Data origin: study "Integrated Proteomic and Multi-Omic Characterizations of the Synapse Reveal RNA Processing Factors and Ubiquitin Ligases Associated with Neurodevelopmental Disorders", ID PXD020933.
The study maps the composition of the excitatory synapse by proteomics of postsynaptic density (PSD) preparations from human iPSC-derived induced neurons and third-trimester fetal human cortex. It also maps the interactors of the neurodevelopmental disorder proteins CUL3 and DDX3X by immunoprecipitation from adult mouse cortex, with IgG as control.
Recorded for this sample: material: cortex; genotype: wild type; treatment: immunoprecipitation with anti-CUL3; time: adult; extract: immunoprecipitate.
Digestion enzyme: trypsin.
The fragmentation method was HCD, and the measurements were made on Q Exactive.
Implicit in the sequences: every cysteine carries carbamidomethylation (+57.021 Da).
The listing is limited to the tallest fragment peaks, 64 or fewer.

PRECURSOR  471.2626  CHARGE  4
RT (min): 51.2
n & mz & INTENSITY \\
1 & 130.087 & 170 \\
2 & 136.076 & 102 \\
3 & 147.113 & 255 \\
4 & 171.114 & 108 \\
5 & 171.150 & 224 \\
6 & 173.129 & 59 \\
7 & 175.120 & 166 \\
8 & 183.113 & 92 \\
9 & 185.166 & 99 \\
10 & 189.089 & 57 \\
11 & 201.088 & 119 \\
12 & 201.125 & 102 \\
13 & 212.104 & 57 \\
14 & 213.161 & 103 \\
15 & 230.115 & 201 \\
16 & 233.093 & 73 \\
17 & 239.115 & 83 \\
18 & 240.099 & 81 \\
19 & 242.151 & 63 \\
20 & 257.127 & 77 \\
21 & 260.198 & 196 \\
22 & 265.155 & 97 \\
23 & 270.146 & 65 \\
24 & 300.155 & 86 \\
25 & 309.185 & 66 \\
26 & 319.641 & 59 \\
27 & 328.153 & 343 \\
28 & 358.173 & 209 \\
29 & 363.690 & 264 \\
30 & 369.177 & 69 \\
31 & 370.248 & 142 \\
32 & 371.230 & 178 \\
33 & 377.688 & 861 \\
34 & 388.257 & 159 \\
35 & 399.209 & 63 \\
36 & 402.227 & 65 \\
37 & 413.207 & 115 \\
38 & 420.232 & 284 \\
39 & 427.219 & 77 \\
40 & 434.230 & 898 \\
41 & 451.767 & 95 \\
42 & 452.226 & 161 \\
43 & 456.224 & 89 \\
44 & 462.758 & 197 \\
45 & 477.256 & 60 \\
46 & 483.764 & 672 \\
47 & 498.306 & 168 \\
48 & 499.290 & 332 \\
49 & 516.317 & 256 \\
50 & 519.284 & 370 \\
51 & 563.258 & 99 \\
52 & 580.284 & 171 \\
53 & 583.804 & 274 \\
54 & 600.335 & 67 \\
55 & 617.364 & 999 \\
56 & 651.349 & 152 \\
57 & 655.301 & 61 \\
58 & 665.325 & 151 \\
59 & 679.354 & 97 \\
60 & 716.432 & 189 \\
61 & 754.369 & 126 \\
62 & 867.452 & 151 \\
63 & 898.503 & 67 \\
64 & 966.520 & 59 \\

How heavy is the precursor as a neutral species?
With 1.00728 as the proton mass, (m/z − 1.00728) × 4 = 1881.021 Da.

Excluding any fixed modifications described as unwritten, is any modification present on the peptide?
Reportable modification: yes; oxidation on M2.

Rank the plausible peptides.
KM[Oxidation]QHNVLVAEVTQQLK (near certain)

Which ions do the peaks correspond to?
y5 617.364; b7++ 434.230; b6++ 377.688; b8++ 483.764; b9++ 519.284; b5++ 328.153; y4-NH3 499.290; b10++ 583.804; y4 516.317; y1 147.113; int. TQQ 358.173; int. TQ 230.115; y2 260.198; y6 716.432; y3-NH3 371.230; y1-NH3 130.087; y4-H2O 498.306; y3 388.257; b7 867.452; y3-H2O 370.248; b6 754.369; int. AE 201.088; int. VA 171.114; int. VL 213.161; int. VT 201.125; int. VL-CO 185.166; int. VT-H2O 183.113; int. VAE 300.155; int. QQ 257.127; b6-NH3++ 369.177; y8-H2O 898.503; y5-NH3 600.335; y5++ 309.185; int. QL 242.151; b5 655.301; b4-CH4SO 477.256; int. VT-CO 173.129; b5-NH3++ 319.641; b8 966.520; int. TQ-H2O 212.104

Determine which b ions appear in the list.
b5, b6, b7, b8, b9 and b10.

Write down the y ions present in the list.
y1, y2, y3, y4, y5 and y6.

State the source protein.
Cullin-3 (CUL3, Q13618, Homo sapiens), residues 716 to 731; number of other genes with the same peptide: 2.